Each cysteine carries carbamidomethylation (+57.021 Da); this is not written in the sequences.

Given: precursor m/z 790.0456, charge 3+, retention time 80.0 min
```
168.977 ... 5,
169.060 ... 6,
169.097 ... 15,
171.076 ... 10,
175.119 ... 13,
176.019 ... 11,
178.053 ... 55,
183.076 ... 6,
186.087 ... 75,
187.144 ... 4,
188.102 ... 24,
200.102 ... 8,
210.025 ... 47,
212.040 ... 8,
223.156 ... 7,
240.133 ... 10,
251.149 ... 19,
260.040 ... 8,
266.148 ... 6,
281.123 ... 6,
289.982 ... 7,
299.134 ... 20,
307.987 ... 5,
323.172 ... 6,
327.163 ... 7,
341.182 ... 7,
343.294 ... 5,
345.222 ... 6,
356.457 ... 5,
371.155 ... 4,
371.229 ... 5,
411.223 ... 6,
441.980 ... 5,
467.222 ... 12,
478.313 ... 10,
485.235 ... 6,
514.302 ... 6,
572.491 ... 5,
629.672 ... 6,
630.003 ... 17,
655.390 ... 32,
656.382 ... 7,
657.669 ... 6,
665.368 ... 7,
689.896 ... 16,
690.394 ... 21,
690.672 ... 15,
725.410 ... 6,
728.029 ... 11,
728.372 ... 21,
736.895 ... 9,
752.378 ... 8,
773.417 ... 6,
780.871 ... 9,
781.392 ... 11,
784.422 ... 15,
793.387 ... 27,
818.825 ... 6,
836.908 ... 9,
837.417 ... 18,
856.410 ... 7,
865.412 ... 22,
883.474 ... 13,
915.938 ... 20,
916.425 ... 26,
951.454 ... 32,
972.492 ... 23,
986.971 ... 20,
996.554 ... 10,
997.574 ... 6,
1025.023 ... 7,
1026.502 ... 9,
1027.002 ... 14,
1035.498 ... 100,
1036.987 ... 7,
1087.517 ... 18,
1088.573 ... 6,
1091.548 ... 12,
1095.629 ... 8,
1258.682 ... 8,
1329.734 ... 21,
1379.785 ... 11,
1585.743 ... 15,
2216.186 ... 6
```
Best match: [Acetyl]-AGQPAATGSPSADKDGMEPNVVAR
Conf.: 0.99
Monoisotopic mass: 2367.1125 Da
Precursor error: +1.0 ppm
Intensity explained: 40%
Bond coverage: 14 of 23
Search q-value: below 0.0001
Protein match: Protein C3orf33 (C3orf33, Q6P1S2)
Taxon: Homo sapiens
Residues the ladder does not order: A1-G2, P10-K14, G16-M17, P19-V21, V22-A23
Identified fragments:
- 171.076: b(2)
- 175.119: y(1)
- 240.133: internal PAA
- 281.123: b(3)-H2O
- 299.134: b(3)
- 341.182: internal PAAT
- 345.222: y(3)
- 371.155: internal PSAD
- 467.222: b(5)
- 485.235: internal PAATGS
- 655.390: y(6)
- 690.672: y(21)^3
- 784.422: y(7)
- 793.387: y(15)^2
- 836.908: y(16)^2
- 856.410: y(17)-H2O^2
- 865.412: y(17)^2
- 915.938: y(18)^2
- 951.454: y(19)^2
- 972.492: y(9)
- 986.971: y(20)^2
- 1026.502: y(21)-H2O^2
- 1027.002: y(21)-H2O^2 isotope
- 1035.498: y(21)^2
- 1087.517: y(10)
- 1585.743: y(15)

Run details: Organisms in this study: Homo sapiens and Mus musculus. Proteins were cut into peptides with trypsin. Spectrometer: Q Exactive.